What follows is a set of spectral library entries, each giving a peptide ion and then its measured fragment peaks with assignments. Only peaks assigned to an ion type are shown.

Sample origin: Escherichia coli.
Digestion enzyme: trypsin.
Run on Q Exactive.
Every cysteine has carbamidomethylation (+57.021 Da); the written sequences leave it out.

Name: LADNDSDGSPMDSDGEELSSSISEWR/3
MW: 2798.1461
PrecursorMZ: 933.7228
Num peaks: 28
201.105 4 internal PM-CO
201.123 4 internal LS
229.100 5 internal PM
259.093 4 internal EE
316.113 6 internal GEE
344.128 19 internal PMD
344.169 5 y2-NH3
361.198 51 y2
416.140 4 internal ADND
431.158 4 internal SPMD
490.241 17 y3
529.225 4 b5
546.184 16 internal PMDSD
577.272 58 y4
616.257 4 b6
690.356 20 y5
731.282 6 b7
777.390 27 y6
857.329 17 b9-H2O
858.317 16 b9-NH3
864.419 57 y7
875.329 20 b9
951.451 100 y8
1064.536 31 y9
1103.433 4 b11
1193.583 15 y10
1379.642 4 y12
1380.640 5 y12 iso1
Match confidence: confident, 99%

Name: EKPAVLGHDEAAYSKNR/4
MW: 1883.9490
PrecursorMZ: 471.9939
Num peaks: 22
136.076 100 imm Y
143.118 6 internal AV-CO
167.092 5 internal GH-CO
169.097 43 b3-H2O^2
171.113 5 internal AV
175.119 9 y1
195.088 8 internal GH
240.134 38 b2-H2O
253.093 4 internal HD
268.165 17 internal PAV
289.161 11 y2
417.255 10 y3
504.288 24 y4
507.294 4 b5-H2O
595.784 4 y10^2
624.289 5 y11^2
667.351 14 y5
680.835 5 y12^2
738.387 10 y6
809.423 8 y7
938.467 10 y8
1053.490 12 y9
Match confidence: confident, 99%

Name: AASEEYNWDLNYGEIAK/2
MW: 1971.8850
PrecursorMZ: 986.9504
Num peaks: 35
136.076 46 imm Y
143.081 60 b2
147.113 54 y1
159.077 15 internal AS
159.092 19 imm W
189.087 33 internal SE-CO
199.071 47 internal SE-H2O
212.103 41 b3-H2O
217.082 90 internal SE
218.150 80 y2
230.113 45 b3
259.092 39 internal EE
278.113 31 internal YN
328.112 28 internal SEE-H2O
331.233 60 y3
341.145 47 b4-H2O
346.124 78 internal SEE
350.136 13 internal YGE
359.155 21 b4
417.160 23 internal ASEE
460.276 25 y4
464.180 14 internal NYGE
470.189 39 b5-H2O
488.200 36 b5
517.297 78 y5
633.251 14 b6-H2O
680.361 70 y6
777.382 14 y7-NH3
794.405 69 y7
907.485 55 y8
1022.516 100 y9
1208.597 89 y10
1322.637 87 y11
1485.698 52 y12
1614.732 23 y13
Match confidence: confident, 99%

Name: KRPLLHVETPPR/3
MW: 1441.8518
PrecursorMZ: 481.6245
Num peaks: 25
110.072 100 imm H
112.087 3 imm R-NH3
175.118 18 y1
183.149 10 internal PL-CO
201.124 10 internal VE-CO
209.139 9 internal HV-CO
211.144 7 internal PL
229.118 9 internal VE
237.135 8 internal HV
251.149 3 internal LH
268.176 14 b2-NH3
285.203 8 b2
352.197 18 y3-NH3
369.225 31 y3
373.246 12 b6^2
470.272 49 y4
495.336 5 b4
580.431 13 a5
581.305 16 y5-H2O
591.396 6 b5-NH3
599.314 78 y5
608.425 27 b5
698.382 52 y6
717.484 7 a6
745.482 23 b6
Match confidence: confident, 99%

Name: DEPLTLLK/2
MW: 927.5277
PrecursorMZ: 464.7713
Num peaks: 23
70.066 69 imm P
84.045 19 imm E-H2O
84.081 8 imm K-NH3
86.097 31 imm L/I
88.040 17 a1
102.055 25 imm E
129.102 17 y1-H2O
130.086 9 y1-NH3
147.113 22 y1
183.149 24 internal PL-CO
211.143 13 internal PL
215.139 7 internal LT
217.082 100 a2
245.077 23 b2
260.197 11 y2
294.180 9 internal PLT-H2O
312.191 13 internal PLT
373.282 8 y3
425.276 14 internal PLTL
474.328 17 y4
538.361 3 internal PLTLL
587.412 16 y5
684.463 36 y6
Match confidence: confident, 99%